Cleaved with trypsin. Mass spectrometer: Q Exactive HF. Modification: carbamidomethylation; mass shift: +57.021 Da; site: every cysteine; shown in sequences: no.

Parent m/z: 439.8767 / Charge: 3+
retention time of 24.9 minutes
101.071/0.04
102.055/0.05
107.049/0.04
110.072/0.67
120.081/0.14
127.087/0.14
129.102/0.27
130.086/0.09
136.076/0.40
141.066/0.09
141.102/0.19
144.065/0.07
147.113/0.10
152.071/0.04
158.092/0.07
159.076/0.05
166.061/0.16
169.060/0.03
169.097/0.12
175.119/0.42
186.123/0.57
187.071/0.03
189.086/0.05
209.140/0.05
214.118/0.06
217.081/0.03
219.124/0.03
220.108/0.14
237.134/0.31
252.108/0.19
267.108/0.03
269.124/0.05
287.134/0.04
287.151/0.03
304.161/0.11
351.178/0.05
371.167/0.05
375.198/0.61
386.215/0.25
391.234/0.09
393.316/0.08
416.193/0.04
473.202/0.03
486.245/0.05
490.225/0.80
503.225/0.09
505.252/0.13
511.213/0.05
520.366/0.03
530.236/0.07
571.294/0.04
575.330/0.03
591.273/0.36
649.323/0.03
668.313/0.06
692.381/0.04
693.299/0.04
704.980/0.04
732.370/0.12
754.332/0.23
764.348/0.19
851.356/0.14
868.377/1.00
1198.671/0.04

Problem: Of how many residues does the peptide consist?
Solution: 11 residues.

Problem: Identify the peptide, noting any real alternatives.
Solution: NVVHNYTDAER (very strong)

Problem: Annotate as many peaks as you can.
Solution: 102.055 [Imm-E], 110.072 [Imm-H], 136.076 [Imm-Y], 158.092 [y_1-NH3], 159.076 [int(DA-CO)], 175.119 [y_1], 186.123 [a_2], 187.071 [int(DA)], 189.086 [int(TD-CO)], 209.140 [int(VH-CO)], 214.118 [b_2], 217.081 [int(TD)], 237.134 [int(VH)], 252.108 [int(HN)], 287.134 [y_2-NH3], 304.161 [y_2], 351.178 [int(VHN)], 375.198 [y_3], 473.202 [y_4-NH3], 490.225 [y_4], 503.225 [y_8(2+)], 591.273 [y_5], 754.332 [y_6], 851.356 [y_7-NH3], 868.377 [y_7]

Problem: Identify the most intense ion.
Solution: mz=868.377; ion=y_7; description=the last 7 residues (NYTDAER), charge 1+

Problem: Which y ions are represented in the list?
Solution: y1, y2, y3, y4, y5, y6, y7 and y8.